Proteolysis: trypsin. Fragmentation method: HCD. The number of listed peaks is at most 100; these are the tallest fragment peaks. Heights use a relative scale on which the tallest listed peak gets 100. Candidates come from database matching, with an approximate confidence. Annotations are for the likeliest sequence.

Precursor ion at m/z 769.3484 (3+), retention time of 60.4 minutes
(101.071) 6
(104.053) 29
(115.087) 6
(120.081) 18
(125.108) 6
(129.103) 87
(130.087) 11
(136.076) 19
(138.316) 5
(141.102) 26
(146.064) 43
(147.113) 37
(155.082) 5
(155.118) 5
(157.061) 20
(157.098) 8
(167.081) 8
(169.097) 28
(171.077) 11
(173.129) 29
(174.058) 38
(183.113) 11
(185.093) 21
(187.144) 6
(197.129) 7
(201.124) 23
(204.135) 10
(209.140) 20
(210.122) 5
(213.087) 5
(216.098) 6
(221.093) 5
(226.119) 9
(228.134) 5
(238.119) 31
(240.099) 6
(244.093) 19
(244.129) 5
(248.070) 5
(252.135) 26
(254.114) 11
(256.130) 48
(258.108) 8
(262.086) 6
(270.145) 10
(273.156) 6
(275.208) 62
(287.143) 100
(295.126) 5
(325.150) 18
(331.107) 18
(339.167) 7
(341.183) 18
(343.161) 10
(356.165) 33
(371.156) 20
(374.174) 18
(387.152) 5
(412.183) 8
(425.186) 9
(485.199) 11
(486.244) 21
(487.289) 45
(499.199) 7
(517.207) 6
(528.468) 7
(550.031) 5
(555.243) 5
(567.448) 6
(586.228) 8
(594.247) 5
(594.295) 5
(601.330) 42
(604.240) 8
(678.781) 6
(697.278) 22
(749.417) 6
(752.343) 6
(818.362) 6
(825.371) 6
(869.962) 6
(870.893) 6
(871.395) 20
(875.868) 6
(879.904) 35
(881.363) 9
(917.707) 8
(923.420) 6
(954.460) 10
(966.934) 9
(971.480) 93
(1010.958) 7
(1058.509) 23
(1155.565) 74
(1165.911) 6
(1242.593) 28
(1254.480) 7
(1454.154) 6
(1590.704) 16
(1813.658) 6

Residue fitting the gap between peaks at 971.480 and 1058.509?
The interval measures 87.029 and matches serine (S), residue mass 87.032.

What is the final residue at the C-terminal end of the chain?
Lysine, i.e. K.

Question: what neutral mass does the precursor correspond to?
2305.023 Da, i.e. (m/z − 1.00728) × 3.

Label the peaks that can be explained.
287.143 [b(2)]; 971.480 [y(9)]; 129.103 [y(1)-H2O]; 1155.565 [y(11)]; 275.208 [y(2)]; 256.130 [int SPA]; 487.289 [y(4)]; 146.064 [a(1)]; 601.330 [y(5)]; 174.058 [b(1)]; 147.113 [y(1)]; 879.904 [y(17)++]; 356.165 [b(3)-H2O]; 238.119 [int SPA-H2O]; 173.129 [int LS-CO]; 104.053 [Imm-M]; 169.097 [int PA]; 1242.593 [y(12)]; 141.102 [int PA-CO]; 201.124 [int LS]; 1058.509 [y(10)]; 185.093 [int SP]; 486.244 [y(9)++]; 371.156 [int PGTD]; 871.395 [y(17)-NH3++]; 341.183 [int PDK]; 374.174 [b(3)]; 130.087 [y(1)-NH3]; 183.113 [int LS-H2O]; 485.199 [int PGTDN]; 954.460 [y(9)-NH3]; 343.161 [int SSPA]; 966.934 [y(19)++]; 604.240 [int PASC[Carbamidomethyl]TS]; 167.081 [int SP-H2O]; 157.098 [int SP-CO]; 339.167 [int PSPG]; 517.207 [int PASC[Carbamidomethyl]T]; 262.086 [int C[Carbamidomethyl]T]; 923.420 [y(18)++]; 752.343 [y(14)++]; 870.893 [y(17)-H2O++]; 213.087 [int PD]; 244.129 [int DK]; 155.082 [int PG]; 248.070 [int SC[Carbamidomethyl]]; 555.243 [int PSPGTD]

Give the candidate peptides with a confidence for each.
[Acetyl]-MLSSSPASC[Carbamidomethyl]TSPSPGTDNPDKK, probability 99%